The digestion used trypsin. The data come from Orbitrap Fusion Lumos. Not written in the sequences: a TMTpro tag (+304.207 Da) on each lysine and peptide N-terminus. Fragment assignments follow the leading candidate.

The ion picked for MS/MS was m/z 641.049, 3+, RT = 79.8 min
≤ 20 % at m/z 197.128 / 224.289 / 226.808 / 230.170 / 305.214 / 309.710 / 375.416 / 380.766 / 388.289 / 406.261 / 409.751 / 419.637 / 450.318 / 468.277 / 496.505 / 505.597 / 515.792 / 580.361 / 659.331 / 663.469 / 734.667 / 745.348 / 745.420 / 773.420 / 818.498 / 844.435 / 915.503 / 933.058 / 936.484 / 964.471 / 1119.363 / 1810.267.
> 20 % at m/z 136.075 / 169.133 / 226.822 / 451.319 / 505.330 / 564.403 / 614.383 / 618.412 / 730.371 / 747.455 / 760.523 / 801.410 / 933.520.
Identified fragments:
451.319 → y1
564.403 → y2
663.469 → y3
760.523 → y4
380.766 → y4^2
406.261 → b1
505.330 → b2
618.412 → b3
747.455 → b4
818.498 → b5
933.520 → b6
915.503 → b6-18
169.133 → PV-28 internal
197.128 → PV internal
305.214 → cleaved tag
Possible peptides: {"TVLEADPMPVIK": "99%"}
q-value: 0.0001
Measured neutral mass: 1920.125 Da
Residues whose order the peaks leave open: P7-M8